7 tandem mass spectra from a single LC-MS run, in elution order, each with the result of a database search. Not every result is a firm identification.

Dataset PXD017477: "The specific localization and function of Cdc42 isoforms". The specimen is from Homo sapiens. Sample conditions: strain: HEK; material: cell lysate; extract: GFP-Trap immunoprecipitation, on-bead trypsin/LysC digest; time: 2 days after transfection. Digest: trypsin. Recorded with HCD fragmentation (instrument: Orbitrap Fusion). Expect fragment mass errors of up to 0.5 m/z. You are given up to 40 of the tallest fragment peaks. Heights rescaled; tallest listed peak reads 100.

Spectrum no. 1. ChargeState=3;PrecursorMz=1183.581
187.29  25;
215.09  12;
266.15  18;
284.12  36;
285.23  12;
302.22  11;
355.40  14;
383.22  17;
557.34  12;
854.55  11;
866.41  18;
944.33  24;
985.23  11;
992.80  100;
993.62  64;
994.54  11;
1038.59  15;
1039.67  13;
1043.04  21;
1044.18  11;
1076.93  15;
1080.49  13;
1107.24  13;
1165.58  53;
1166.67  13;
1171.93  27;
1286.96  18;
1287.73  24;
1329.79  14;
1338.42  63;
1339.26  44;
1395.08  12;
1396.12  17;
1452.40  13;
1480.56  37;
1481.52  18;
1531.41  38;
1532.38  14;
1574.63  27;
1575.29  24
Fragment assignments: 992.80 [y17^2], 1338.42 [y23^2], 1531.41 [y27^2], 1480.56 [y26^2], 284.12 [b3-H2O], 1574.63 [y28^2], 1171.93 [y20^2], 187.29 [a2], 944.33 [y16^2], 1043.04 [y18^2], 866.41 [y7], 1286.96 [y22^2], 383.22 [b4-H2O], 1329.79 [y23-H2O^2], 1452.40 [y25^2], 215.09 [b2], 1395.08 [y24^2], 302.22 [b3]
Top candidate: ITSVSTGNLCTEEQ[+0.9840]TPPPRPEAYPIPTQTYTR
Confidence: medium
Lower-ranked matches: ITSVSTGN[+0.9840]LCTEEQTPPPRPEAYPIPTQTYTR [very low]
Positional isomers that this scan does not fully resolve.

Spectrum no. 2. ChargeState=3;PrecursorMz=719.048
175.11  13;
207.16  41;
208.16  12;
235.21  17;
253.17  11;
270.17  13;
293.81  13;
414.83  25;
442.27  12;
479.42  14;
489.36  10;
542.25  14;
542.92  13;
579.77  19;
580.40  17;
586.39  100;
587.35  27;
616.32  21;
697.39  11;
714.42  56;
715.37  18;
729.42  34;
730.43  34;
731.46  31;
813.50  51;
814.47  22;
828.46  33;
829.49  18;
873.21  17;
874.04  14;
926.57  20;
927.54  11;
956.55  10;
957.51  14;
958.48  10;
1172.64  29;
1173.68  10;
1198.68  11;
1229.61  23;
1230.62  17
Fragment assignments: nothing assigned
Top candidate: no peptide assigned

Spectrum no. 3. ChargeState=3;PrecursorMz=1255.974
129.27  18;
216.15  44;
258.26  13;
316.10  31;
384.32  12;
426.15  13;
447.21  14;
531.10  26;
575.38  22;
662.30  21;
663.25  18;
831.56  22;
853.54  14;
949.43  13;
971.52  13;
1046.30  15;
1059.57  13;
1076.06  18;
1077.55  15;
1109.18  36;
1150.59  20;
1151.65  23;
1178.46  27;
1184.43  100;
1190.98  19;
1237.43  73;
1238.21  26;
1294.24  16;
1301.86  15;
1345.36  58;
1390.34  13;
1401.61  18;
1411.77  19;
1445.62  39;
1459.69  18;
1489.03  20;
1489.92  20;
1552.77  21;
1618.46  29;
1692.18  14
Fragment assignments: 1184.43 [y33^3], 1237.43 [y23^2], 1345.36 [y25^2], 216.15 [b2], 1445.62 [y27^2], 1109.18 [b22^2], 1618.46 [y30^2], 1178.46 [b23^2 or y33-H2O^3], 831.56 [y14^2], 662.30 [b6], 1552.77 [y29^2], 1150.59 [y10], 1489.03 [y28^2], 1411.77 [y12], 1459.69 [b14-H2O], 1401.61 [y26^2], 1077.55 [b10], 1046.30 [y19^2], 1301.86 [y24^2], 853.54 [y7], 1692.18 [y31^2], 1059.57 [b10-H2O], 384.32 [b4]
Top candidate: SQPAFMQSSLSQ[Deamidated]PSVVLSGTAIHNFPTVQHQELAK
Confidence: low
Lower-ranked matches: SQPAFMQSSLSQPSVVLSGTAIHN[Deamidated]FPTVQHQELAK [very low]; SQPAFMQSSLSQPSVVLSGTAIHNFPTVQHQELAK picked at isotope +1 [very low]

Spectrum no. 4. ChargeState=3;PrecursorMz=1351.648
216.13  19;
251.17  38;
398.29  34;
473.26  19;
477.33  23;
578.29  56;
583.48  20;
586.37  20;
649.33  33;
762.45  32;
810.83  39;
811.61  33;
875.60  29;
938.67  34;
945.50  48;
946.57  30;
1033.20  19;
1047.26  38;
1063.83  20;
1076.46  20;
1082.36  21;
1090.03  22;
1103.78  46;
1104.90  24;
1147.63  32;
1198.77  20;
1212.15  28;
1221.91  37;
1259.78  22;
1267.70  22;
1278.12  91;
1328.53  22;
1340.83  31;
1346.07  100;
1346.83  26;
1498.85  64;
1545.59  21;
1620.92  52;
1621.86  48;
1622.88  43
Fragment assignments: 1346.07 [p-H2O^3], 1278.12 [b24^2], 1498.85 [y14], 578.29 [y6], 1103.78 [b21^2], 1047.26 [b20^2], 938.67 [b18^2], 649.33 [y7], 762.45 [y8], 1147.63 [b22^2], 875.60 [y9], 1212.15 [b23-H2O^2 or b34^3], 477.33 [y5], 1267.70 [b12], 473.26 [b5-H2O]
Top candidate: SNTTSKPSHLVDAHTAEVN[+0.9840]CLSFNPYSEFILATGSADK
Confidence: very low
Lower-ranked matches: SNTTSKPSHLVDAHTAEVNCLSFN[+0.9840]PYSEFILATGSADK [very low]; SN[+0.9840]TTSKPSHLVDAHTAEVNCLSFNPYSEFILATGSADK [very low]; SNTTSKPSHLVDAHTAEVNCLSFNPYSEFILATGSADK picked at isotope +1 [very low]

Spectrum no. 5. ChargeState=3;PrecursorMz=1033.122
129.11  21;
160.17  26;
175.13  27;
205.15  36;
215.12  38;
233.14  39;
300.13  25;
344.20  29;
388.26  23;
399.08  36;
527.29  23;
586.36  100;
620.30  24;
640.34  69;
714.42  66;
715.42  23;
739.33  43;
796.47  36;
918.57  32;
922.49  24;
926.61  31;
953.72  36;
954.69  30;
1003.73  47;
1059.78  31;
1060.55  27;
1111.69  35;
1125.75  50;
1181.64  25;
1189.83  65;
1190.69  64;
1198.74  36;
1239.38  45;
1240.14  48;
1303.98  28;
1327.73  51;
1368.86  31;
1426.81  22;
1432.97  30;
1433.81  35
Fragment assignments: 1189.83 [y21^2], 1125.75 [y20^2], 1003.73 [y18^2], 1239.38 [y22^2], 233.14 [b2], 215.12 [b2-H2O], 205.15 [a2], 953.72 [y17^2], 918.57 [y16^2], 1059.78 [y19^2], 1368.86 [y24^2], 1432.97 [y25^2], 344.20 [b3-H2O], 1303.98 [y23^2], 175.13 [y1], 922.49 [y7], 620.30 [b5]
Top candidate: MTEEEVEMLVAGHEDSN[+0.9840]GCINYEELVR
Confidence: medium

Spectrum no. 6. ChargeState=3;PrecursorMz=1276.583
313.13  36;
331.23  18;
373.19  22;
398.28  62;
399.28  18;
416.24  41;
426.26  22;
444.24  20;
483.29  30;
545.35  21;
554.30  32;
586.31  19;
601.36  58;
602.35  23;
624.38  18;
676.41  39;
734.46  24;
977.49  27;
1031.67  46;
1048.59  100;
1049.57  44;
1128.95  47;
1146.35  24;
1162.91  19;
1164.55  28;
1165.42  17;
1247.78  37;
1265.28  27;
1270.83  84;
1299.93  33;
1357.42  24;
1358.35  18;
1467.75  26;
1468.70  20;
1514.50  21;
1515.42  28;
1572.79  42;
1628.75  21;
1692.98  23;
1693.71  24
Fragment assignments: 1048.59 [y26^3], 1270.83 [p-H2O^3], 601.36 [y5-H2O], 1128.95 [y29^3], 1031.67 [y8], 1247.78 [y10], 313.13 [b4-H2O], 1299.93 [y21^2], 554.30 [b7-H2O], 483.29 [b6-H2O], 1467.75 [y12 or b27^2], 734.46 [y12^2], 1146.35 [y9], 1357.42 [y22^2], 602.35 [y5-H2O M+1], 1692.98 [y29^2], 426.26 [b5-H2O], 1628.75 [y27^2], 444.24 [b5], 1162.91 [y19^2], 331.23 [b4], 624.38 [y10^2]
Top candidate: EGSGIGAIDSN[Deamidated]LDWSHNFTNMLGYTDHQFTELTR
Confidence: very low
Lower-ranked matches: EGSGIGAIDSNLDWSHN[Deamidated]FTNMLGYTDHQFTELTR [very low]; EGSGIGAIDSNLDWSHNFTN[Deamidated]MLGYTDHQFTELTR [very low]
Positional isomers that this scan does not fully resolve.

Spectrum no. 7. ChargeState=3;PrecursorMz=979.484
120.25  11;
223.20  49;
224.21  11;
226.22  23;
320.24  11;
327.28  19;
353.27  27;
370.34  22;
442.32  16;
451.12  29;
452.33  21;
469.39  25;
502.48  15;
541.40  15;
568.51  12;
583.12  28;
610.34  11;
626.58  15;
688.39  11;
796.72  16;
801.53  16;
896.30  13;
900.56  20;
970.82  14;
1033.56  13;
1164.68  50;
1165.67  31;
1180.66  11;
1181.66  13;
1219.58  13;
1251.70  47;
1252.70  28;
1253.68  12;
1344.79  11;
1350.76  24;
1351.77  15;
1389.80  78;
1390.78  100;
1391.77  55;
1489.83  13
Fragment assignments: 1164.68 [y10], 223.20 [a2], 1251.70 [y11], 1165.67 [y10 M+1], 1252.70 [y11 M+1], 583.12 [y10^2], 1350.76 [y12], 1351.77 [y12 M+1], 626.58 [y11^2], 1033.56 [b9-H2O], 896.30 [y24^3], 120.25 [F immonium], 1180.66 [y21^2], 320.24 [a3]
Top candidate: SYPQTDVFLVCFSVVSPSSFENVKEK
Confidence: low